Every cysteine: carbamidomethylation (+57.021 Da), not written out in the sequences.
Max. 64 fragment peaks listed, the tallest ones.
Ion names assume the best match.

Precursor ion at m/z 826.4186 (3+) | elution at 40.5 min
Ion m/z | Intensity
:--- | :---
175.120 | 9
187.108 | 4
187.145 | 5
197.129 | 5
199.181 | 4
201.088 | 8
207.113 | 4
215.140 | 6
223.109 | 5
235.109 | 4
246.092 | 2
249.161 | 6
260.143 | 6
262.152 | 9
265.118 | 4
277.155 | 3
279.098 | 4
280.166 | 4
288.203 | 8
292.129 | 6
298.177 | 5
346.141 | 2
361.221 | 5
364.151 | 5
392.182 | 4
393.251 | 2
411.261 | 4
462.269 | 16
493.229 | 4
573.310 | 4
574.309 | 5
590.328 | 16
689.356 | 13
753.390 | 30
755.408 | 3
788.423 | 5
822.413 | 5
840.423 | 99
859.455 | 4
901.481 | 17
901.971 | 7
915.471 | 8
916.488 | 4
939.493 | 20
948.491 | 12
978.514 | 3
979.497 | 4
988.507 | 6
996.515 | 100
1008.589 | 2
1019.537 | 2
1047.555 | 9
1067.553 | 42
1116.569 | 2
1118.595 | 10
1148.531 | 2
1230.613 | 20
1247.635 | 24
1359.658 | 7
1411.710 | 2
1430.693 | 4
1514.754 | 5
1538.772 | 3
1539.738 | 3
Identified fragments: 175.120 [y1], 187.108 [internal-VS], 187.145 [internal-TL-CO], 197.129 [internal-PV], 201.088 [internal-AE], 207.113 [internal-YA-CO], 215.140 [internal-TL], 235.109 [internal-YA], 249.161 [internal-LY-CO], 260.143 [b2], 262.152 [y2], 277.155 [internal-LY], 279.098 [internal-YD], 280.166 [internal-PVT-H2O], 292.129 [internal-YQ], 298.177 [internal-PVT], 346.141 [internal-AEY-H2O], 361.221 [y3], 364.151 [internal-AEY], 392.182 [internal-LYD], 411.261 [internal-PVTL], 462.269 [y4], 493.229 [internal-TLYD], 590.328 [y5], 689.356 [internal-PVTLYD], 753.390 [y6], 822.413 [y7-H2O], 840.423 [y7], 939.493 [y8], 948.491 [b8], 978.514 [y9-H2O], 979.497 [y9-NH3], 996.515 [y9], 1047.555 [b9], 1067.553 [y10], 1118.595 [b10], 1230.613 [y11], 1247.635 [b11], 1359.658 [y12], 1430.693 [y13], 1538.772 [b14]
Candidate: MKPVTLYDVAEYAGVSYQTVSR, confident
Modifications: none
Chemical formula: C111H173N27O35S
Theoretical neutral mass: 2476.2308 Da
Intensity explained: 84%
Cleavages seen: 15 of 21
Observed mass: 2476.234 Da

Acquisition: Digestion was done with trypsin. The mass spectrometer used was Q Exactive, with HCD as the fragmentation method.